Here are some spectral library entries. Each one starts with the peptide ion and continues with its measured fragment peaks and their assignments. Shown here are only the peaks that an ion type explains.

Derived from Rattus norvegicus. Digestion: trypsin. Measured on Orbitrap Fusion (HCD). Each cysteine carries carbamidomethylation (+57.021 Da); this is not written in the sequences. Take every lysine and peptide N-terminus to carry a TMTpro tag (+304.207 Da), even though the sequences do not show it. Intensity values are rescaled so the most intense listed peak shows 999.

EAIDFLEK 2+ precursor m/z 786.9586
120.081=170 [immonium F]
305.215=726 [intact tag]
406.263=202 [a1]
434.257=999 [b1]
447.223=65 [internal-AIDF]
451.320=934 [y1]
477.299=91 [a2]
505.294=644 [b2]
562.352=79 [y2-H2O]
580.363=600 [y2]
590.383=142 [a3]
618.378=255 [b3]
693.447=331 [y3]
733.405=956 [b4]
777.951=61 [precursor-H2O(2+)]
840.515=551 [y4]
852.477=66 [a5]
880.474=449 [b5]
955.542=245 [y5]
965.562=94 [a6]
993.557=324 [b6]
1068.625=77 [y6]
1122.599=254 [b7]
1139.663=157 [y7]
Confidence: near certain, 99%

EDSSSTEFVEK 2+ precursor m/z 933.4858
305.214=862 [intact tag]
406.263=146 [a1]
434.257=439 [b1]
451.320=999 [y1]
549.284=551 [b2]
580.362=716 [y2]
636.315=239 [b3]
679.430=282 [y3]
695.353=133 [a4]
723.348=153 [b4]
810.379=110 [b5]
826.498=274 [y4]
955.540=126 [y5]
1022.465=110 [b7-H2O]
1040.472=261 [b7]
1187.534=203 [b8]
1415.648=143 [b10]
Confidence: near certain, 99%

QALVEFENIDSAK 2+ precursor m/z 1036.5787
120.081=36 [immonium F]
213.160=19 [internal-LV]
229.118=24 [internal-VE]
244.093=20 [internal-EN]
249.124=22 [internal-EF-CO]
259.108=18 [internal-EF-H2O]
277.118=33 [internal-EF]
305.214=368 [intact tag]
391.161=37 [internal-FEN]
405.278=255 [a1]
413.238=29 [internal-ALVE]
433.273=999 [b1]
451.320=759 [y1]
476.315=123 [a2]
504.310=933 [b2]
522.357=211 [y2]
589.399=238 [a3]
600.367=18 [b3-NH3]
609.389=721 [y3]
617.394=906 [b3]
688.467=93 [a4]
716.462=622 [b4]
724.416=398 [y4]
817.510=55 [a5]
828.477=23 [b5-NH3]
837.499=137 [y5]
845.505=564 [b5]
951.543=164 [y6]
964.578=42 [a6]
992.574=160 [b6]
1027.573=34 [precursor-H2O(2+)]
1028.067=66 [precursor-NH3(2+)]
1062.575=28 [y7-H2O]
1080.584=104 [y7]
1093.620=22 [a7]
1121.616=218 [b7]
1207.665=41 [a8]
1218.641=19 [b8-NH3]
1227.653=174 [y8]
1235.658=142 [b8]
1320.753=20 [a9]
1338.685=34 [y9-H2O]
1339.682=38 [y9-NH3]
1348.742=77 [b9]
1356.695=123 [y9]
1455.766=82 [y10]
1463.769=143 [b10]
1568.848=36 [y11]
1603.826=18 [b12-H2O]
1604.832=23 [b12-H2O M+1]
1621.835=20 [b12]
1639.891=41 [y12]
Confidence: near certain, 99%

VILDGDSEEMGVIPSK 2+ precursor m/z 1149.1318
217.082=10 [internal-SE]
259.092=14 [internal-EE]
305.214=153 [intact tag]
346.125=16 [internal-SEE]
376.288=145 [a1]
401.167=14 [internal-LDGD]
404.283=436 [b1]
451.320=272 [y1]
489.372=36 [a2]
517.367=290 [b2]
538.352=64 [y2]
602.456=19 [a3]
617.395=27 [y3-H2O]
630.451=112 [b3]
635.404=999 [y3]
745.478=255 [b4]
748.489=165 [y4]
802.498=13 [b5]
847.558=10 [y5]
904.578=48 [y6]
917.526=127 [b6]
986.546=14 [b7-H2O]
1004.557=27 [b7]
1035.619=28 [y7]
1115.590=19 [b8-H2O]
1133.599=49 [b8]
1234.647=15 [a9]
1262.643=108 [b9]
1380.735=17 [y10]
1393.683=43 [b10]
1432.691=13 [b11-H2O]
1450.705=89 [b11]
1521.777=22 [a12]
1549.772=67 [b12]
1662.856=33 [b13]
Confidence: near certain, 99%